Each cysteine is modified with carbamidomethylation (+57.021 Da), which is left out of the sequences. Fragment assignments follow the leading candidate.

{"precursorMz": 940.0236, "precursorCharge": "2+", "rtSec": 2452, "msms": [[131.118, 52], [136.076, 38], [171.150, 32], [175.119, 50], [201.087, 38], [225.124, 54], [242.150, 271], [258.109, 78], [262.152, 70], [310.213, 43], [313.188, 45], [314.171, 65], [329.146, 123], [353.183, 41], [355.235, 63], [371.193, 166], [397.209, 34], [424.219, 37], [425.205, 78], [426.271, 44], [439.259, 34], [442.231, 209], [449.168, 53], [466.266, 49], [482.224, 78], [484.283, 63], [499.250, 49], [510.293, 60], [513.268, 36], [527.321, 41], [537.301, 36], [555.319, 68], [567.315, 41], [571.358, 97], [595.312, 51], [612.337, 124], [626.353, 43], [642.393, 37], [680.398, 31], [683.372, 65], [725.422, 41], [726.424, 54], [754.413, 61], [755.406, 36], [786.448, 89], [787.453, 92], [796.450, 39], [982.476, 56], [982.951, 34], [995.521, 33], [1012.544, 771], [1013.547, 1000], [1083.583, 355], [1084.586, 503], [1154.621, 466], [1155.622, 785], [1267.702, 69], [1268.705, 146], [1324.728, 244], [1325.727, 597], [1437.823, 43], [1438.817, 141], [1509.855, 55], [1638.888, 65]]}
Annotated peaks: 1012.544 y(10); 1154.621 y(12); 1083.583 y(11); 242.150 b(2); 1324.728 y(14); 442.231 b(4); 371.193 b(3); 612.337 b(6); 329.146 internal QEA; 571.358 y(5); 786.448 y(8); 258.109 internal QE; 425.205 b(4)-NH3; 262.152 y(2); 1267.702 y(13); 555.319 b(5); 314.171 internal EAL; 355.235 internal ALGI; 225.124 b(2)-NH3; 595.312 b(6)-NH3; 175.119 y(1); 313.188 internal GIAA; 310.213 internal PIV; 725.422 b(7); 353.183 b(3)-H2O; 527.321 a(5); 201.087 internal EA; 642.393 y(6); 424.219 b(4)-H2O; 537.301 b(5)-H2O; 995.521 y(10)-NH3
Likeliest peptide: LQEALGIAAPEGSAPIVSR 50%; LQEALGLAAPEGSAPIVSR 50%

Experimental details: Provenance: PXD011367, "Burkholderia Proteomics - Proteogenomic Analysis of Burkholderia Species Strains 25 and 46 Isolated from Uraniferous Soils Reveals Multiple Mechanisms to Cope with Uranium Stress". The sample originates from Burkholderia sp. H5.7(2011). Sample conditions: strain: SRS-46; genome: SAMN08567954; material: cells; treatment: untreated (no uranium); dose: 0 µM uranium; time: 1 day; medium: 4 M medium with 0.04% yeast extract. Proteins were cut into peptides with trypsin. MS used: Q Exactive.